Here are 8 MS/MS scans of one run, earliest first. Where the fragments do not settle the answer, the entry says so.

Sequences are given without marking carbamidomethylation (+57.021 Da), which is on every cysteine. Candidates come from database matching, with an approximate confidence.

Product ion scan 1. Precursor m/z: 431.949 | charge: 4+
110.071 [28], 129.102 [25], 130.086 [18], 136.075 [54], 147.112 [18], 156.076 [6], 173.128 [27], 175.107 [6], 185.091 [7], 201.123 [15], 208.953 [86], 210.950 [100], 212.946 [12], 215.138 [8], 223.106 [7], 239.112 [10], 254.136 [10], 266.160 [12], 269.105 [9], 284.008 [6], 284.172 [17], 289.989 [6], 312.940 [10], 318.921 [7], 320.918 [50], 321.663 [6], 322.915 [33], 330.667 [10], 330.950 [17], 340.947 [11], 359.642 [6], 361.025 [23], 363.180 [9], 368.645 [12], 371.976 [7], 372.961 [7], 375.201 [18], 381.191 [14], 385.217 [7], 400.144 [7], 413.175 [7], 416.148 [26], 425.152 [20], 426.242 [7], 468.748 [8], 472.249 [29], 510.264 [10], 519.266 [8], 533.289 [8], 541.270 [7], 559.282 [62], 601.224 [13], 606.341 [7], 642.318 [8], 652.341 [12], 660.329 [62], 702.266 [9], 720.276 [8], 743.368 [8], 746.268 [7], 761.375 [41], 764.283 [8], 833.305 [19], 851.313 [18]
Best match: MMHGGSYSLTTSSTHK (very high, 99%)
Bond coverage: 11 of 15; Taxon: Homo sapiens; Precursor neutral mass: 1723.767 Da; Stretches of unproven order: M1-H3, G4-S6
Matched peaks:
imm H	110.071
y1-H2O	129.102
y1-NH3	130.086
imm Y	136.075
y1	147.112
int(SL-CO)	173.128
int(SL)	201.123
int(LT)	215.138
int(TH)	239.112
y2-H2O	266.160
int(MH)	269.105
y2	284.172
y6-H2O++	321.663
y6++	330.667
y7++	381.191
y3	385.217
b3	400.144
int(SSTH)	413.175
y4	472.249
y5-H2O	541.270
y5	559.282
b6	601.224
y6-H2O	642.318
y6	660.329
y7-H2O	743.368
b7-H2O	746.268
y7	761.375
b7	764.283
b8-H2O	833.305
b8	851.313

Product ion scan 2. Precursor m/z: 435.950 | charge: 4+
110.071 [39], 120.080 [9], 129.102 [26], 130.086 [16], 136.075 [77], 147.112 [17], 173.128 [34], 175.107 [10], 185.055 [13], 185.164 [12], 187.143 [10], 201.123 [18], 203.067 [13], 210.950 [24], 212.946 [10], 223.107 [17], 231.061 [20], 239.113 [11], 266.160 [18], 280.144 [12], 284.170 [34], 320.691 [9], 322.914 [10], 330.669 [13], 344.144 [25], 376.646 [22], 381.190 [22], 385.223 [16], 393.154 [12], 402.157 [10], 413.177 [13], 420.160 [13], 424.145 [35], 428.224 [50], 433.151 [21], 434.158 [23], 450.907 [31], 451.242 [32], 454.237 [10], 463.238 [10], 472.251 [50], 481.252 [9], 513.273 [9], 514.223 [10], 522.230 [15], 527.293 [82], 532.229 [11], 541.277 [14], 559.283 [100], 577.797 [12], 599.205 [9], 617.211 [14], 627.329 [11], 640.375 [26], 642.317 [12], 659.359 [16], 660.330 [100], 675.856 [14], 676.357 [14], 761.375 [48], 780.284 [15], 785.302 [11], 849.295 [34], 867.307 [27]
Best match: M(+15.99)MHGGSYSLTTSSTHK (low, 50%); alternatively MM(+15.99)HGGSYSLTTSSTHK (low, 40%)
The peaks do not settle the modification site.
Taxon: Homo sapiens; Precursor neutral mass: 1739.771 Da
Matched peaks, assuming the first:
imm H	110.071
y1-H2O	129.102
y1-NH3	130.086
imm Y	136.075
y1	147.112
int(SL-CO)	173.128
int(SL)	201.123
int(TH)	239.113
y2-H2O	266.160
y5++	280.144
y2	284.170
y6++	330.669
y7++	381.190
y3	385.223
int(SSTH)	413.177
b8++	434.158
y4-H2O	454.237
y4	472.251
y9++	481.252
b15+++	532.229
y5-H2O	541.277
y5	559.283
b6-H2O	599.205
b6	617.211
y6-H2O	642.317
y6	660.330
y7	761.375
b7	780.284
b8-H2O	849.295
b8	867.307

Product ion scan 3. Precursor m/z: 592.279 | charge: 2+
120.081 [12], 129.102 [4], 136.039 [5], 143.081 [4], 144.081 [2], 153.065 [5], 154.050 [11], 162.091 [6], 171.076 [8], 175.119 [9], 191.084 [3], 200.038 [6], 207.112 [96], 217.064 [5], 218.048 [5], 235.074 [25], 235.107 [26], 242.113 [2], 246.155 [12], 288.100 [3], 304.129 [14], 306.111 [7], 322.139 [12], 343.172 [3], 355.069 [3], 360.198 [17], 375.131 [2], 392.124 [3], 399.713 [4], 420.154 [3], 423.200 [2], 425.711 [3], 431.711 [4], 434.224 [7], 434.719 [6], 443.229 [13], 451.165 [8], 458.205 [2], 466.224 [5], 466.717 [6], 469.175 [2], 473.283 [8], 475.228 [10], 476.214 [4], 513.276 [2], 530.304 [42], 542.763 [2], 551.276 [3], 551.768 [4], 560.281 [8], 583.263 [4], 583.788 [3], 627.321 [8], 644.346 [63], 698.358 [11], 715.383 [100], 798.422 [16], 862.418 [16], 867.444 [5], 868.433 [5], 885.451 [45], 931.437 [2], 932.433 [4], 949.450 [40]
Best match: SFSM(+15.99)ANGLNAR (very high, 99%)
Bond coverage: 9 of 10; Taxon: Homo sapiens; Precursor neutral mass: 1182.543 Da; Stretches of unproven order: S1-F2
Matched peaks:
imm F	120.081
y1	175.119
a2	207.112
int(SM(+15.99)-H2O)	217.064
int(SM(+15.99))	235.074
b2	235.107
y2	246.155
int(SM(+15.99)A-H2O)	288.100
b3-H2O	304.129
int(SM(+15.99)A)	306.111
b3	322.139
y3-NH3	343.172
y3	360.198
y8-CH4SO++	399.713
int(SM(+15.99)AN)	420.154
y8-NH3++	423.200
y8++	431.711
y9-CH4SO++	443.229
b4-H2O	451.165
y9-H2O++	466.224
y9-NH3++	466.717
b4	469.175
y4	473.283
y9++	475.228
b5-CH4SO	476.214
y5-NH3	513.276
y5	530.304
prec-CH4SO++	560.281
y6-NH3	627.321
y6	644.346
y7-NH3	698.358
y7	715.383
y8-CH4SO	798.422
y8	862.418
y9-CH4SO	885.451
y9-H2O	931.437
y9	949.450

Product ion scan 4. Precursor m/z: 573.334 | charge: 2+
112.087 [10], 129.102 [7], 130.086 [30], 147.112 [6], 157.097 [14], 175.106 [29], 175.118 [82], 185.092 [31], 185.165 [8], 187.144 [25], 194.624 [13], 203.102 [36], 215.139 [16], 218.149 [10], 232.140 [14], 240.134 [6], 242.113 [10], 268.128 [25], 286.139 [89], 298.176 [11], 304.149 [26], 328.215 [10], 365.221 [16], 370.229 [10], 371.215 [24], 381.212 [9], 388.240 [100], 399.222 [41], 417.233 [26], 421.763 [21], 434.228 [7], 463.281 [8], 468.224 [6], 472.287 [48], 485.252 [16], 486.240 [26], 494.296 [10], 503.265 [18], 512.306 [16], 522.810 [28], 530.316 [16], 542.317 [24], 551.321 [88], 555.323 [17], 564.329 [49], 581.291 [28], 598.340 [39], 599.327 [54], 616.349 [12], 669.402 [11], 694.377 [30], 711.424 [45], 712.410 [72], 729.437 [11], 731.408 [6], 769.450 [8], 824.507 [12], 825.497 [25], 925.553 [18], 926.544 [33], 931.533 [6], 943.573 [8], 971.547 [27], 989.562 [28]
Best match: TTTILLDGRR (very high, 99%)
Bond coverage: 8 of 9; Precursor neutral mass: 1144.653 Da; Stretches of unproven order: G8-R9
Matched peaks:
imm R-NH3	112.087
a2	175.106
y1	175.118
b2-H2O	185.092
int(TI-CO)	187.144
b2	203.102
int(TI)	215.139
b3-H2O	286.139
b3	304.149
y6++	365.221
y3-H2O	370.229
y3-NH3	371.215
y3	388.240
b4-H2O	399.222
b4	417.233
y7++	421.763
y8-H2O++	463.281
y8++	472.287
y4-H2O	485.252
y4-NH3	486.240
y4	503.265
b5-H2O	512.306
y9++	522.810
b5	530.316
prec-H2O++	564.329
y5-H2O	598.340
y5-NH3	599.327
y5	616.349
y6-H2O	711.424
y6-NH3	712.410
y6	729.437
y7-H2O	824.507
y7-NH3	825.497
y8-H2O	925.553
y8-NH3	926.544
y8	943.573
b9	971.547

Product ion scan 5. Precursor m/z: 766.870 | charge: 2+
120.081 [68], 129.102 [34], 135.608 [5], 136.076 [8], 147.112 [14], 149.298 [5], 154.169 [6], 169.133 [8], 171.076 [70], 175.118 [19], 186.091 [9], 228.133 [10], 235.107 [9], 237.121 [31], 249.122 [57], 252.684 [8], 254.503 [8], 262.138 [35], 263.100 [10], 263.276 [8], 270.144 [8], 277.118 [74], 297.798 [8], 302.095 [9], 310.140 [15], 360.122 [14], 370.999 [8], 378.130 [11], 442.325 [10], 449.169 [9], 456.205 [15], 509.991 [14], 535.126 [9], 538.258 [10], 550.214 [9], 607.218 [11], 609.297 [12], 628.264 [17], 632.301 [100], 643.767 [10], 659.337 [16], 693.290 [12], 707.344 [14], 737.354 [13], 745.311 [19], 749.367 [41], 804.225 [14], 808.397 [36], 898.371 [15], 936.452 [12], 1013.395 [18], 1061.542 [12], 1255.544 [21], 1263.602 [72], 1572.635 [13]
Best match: (+42.01)-QVPTEQAQAYAER (very high, 99%)
Bond coverage: 8 of 12; Taxon: Homo sapiens; Precursor neutral mass: 1531.725 Da; Stretches of unproven order: P3-E5, Y10-E12
Matched peaks:
imm Y	136.076
b1	171.076
y1	175.118
b2	270.144
int(PTEQ)	456.205
y4	538.258
y5	609.297
y11++	632.301
b6-H2O	707.344
y6	737.354
y7	808.397
y8	936.452
y11	1263.602

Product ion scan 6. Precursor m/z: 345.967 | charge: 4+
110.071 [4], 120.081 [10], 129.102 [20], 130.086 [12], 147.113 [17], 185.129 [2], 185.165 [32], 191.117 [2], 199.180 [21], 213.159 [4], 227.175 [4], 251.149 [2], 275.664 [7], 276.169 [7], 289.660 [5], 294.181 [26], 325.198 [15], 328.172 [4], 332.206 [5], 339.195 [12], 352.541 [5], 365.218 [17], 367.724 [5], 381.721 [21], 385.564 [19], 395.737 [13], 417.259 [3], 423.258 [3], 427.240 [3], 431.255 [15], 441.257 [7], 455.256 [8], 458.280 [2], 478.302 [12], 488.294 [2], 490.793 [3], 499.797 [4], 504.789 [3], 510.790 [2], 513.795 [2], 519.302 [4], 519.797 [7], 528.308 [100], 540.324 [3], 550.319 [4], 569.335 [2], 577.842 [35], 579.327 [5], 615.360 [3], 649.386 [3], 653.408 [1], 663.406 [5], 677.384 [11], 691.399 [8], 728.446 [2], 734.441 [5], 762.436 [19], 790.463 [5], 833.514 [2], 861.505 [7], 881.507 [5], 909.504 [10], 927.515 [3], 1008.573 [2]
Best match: ILVGNRLHLAFK (very high, 99%)
Bond coverage: 10 of 11; Precursor neutral mass: 1379.839 Da; Stretches of unproven order: N5-R6
Matched peaks:
imm H	110.071
imm F	120.081
y1-H2O	129.102
y1-NH3	130.086
y1	147.113
int(LA)	185.129
int(LV-CO)	185.165
a2	199.180
int(LV)	213.159
b2	227.175
int(LH)	251.149
y2-H2O	276.169
y2	294.181
int(GNR)	328.172
y9+++	352.541
y3	365.218
y10+++	385.564
y11+++	423.258
int(VGNR)	427.240
int(GNRL)	441.257
y4	478.302
y8++	499.797
y9-NH3++	519.797
y9++	528.308
y10-NH3++	569.335
y10++	577.842
y5	615.360
b6	653.408
y6	728.446

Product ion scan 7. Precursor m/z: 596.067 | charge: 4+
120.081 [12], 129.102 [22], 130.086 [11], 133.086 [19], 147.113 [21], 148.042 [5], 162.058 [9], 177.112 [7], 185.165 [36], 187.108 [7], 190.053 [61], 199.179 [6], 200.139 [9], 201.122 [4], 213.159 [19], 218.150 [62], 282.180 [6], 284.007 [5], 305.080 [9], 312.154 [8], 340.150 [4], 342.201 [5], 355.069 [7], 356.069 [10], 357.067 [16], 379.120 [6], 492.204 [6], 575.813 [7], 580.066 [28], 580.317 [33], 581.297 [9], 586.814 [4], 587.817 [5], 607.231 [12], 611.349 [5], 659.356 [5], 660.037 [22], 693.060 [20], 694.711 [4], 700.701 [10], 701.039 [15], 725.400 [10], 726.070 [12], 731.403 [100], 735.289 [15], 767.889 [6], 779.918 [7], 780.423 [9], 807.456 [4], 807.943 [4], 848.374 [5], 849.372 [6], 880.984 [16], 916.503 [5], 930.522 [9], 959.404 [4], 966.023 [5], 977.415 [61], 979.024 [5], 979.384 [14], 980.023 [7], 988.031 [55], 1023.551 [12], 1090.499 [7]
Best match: (+42.01)-M(+15.99)DVFLMIRRHKTTIFTDAK (high, 85%); alternatively (+42.01)-MDVFLM(+15.99)IRRHKTTIFTDAK (very low, 5%)
The peaks do not settle the modification site.
Bond coverage: 6 of 18; Taxon: Homo sapiens; Precursor neutral mass: 2380.239 Da; Stretches of unproven order: F4-I14, F15-D17
Matched peaks, assuming the first:
imm F	120.081
y1-H2O	129.102
y1-NH3	130.086
y1	147.113
a1	162.058
b1	190.053
y2-H2O	200.139
y2-NH3	201.122
y2	218.150
b2	305.080
b3-CH4SO	340.150
prec-CH4SO++++	580.066
prec-CH4SO++++ iso1	580.317
y5	581.297
y16+++	660.037
y17+++	693.060
y18+++	731.403

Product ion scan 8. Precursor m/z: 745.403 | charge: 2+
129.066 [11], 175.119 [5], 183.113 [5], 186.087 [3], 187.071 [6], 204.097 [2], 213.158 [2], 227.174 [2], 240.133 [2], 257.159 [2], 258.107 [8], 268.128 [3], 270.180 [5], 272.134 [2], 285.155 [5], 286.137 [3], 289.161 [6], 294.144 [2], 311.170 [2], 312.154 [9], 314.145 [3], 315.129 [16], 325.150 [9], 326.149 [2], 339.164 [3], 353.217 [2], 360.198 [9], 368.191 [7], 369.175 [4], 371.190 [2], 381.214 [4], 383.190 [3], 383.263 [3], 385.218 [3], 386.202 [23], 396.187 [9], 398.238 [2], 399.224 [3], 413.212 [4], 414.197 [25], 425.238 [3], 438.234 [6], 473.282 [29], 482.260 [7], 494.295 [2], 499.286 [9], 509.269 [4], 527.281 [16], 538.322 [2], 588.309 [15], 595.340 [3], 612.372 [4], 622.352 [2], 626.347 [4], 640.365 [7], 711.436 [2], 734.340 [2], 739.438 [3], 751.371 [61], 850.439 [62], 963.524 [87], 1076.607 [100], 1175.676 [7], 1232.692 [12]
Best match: GAQ(+0.98)GVILVYDIANR (very high, 99%)
Bond coverage: 12 of 13; Precursor neutral mass: 1488.791 Da; Stretches of unproven order: G1-A2
Matched peaks:
b2	129.066
y1	175.119
int(AN)	186.087
int(Q(+0.98)G)	187.071
int(VI)	213.158
int(IL)	227.174
b3	258.107
int(GVI)	270.180
y2-NH3	272.134
int(Q(+0.98)GV)	286.137
y2	289.161
b4	315.129
y3	360.198
int(GVIL)	383.263
a5	386.202
b5-H2O	396.187
int(Q(+0.98)GVI)	399.224
b5	414.197
y4	473.282
a6	499.286
b6-H2O	509.269
b6	527.281
y5	588.309
a7	612.372
b7-H2O	622.352
b7	640.365
a8	711.436
y6-NH3	734.340
b8	739.438
y6	751.371
y7	850.439
y8	963.524
y9	1076.607
y10	1175.676
y11	1232.692

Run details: The sample was taken from Homo sapiens. Enzyme: trypsin. Fragmentation used: HCD.